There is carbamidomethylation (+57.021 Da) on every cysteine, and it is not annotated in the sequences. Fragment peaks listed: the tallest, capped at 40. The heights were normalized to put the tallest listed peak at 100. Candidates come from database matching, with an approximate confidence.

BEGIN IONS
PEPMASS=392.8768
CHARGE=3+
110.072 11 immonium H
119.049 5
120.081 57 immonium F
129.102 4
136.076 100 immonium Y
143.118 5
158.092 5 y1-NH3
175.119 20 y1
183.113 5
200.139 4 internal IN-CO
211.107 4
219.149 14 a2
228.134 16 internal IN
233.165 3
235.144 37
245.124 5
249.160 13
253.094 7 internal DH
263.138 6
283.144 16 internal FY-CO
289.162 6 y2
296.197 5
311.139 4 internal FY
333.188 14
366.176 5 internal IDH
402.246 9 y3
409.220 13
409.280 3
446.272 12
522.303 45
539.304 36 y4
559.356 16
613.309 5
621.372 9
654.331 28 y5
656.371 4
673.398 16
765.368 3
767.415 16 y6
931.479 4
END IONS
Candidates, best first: {"VFYIDHINR": "99%"}
Elemental formula: C55H81N15O14
Backbone bonds with an ion: 6 of 8
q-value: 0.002
Residues whose order the peaks leave open: V1-Y3

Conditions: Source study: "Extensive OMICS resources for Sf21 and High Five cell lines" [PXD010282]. The study covers Spodoptera frugiperda and Trichoplusia ni. Sample conditions: strain: Sf21; material: cells; extract: tryptic peptides, high pH reversed-phase prefractionated; method: MaxQuant Andromeda peak list, HCD FTMS. Digest: trypsin. Fragment peaks have been charge-reduced to 1+ wherever their charge could be determined.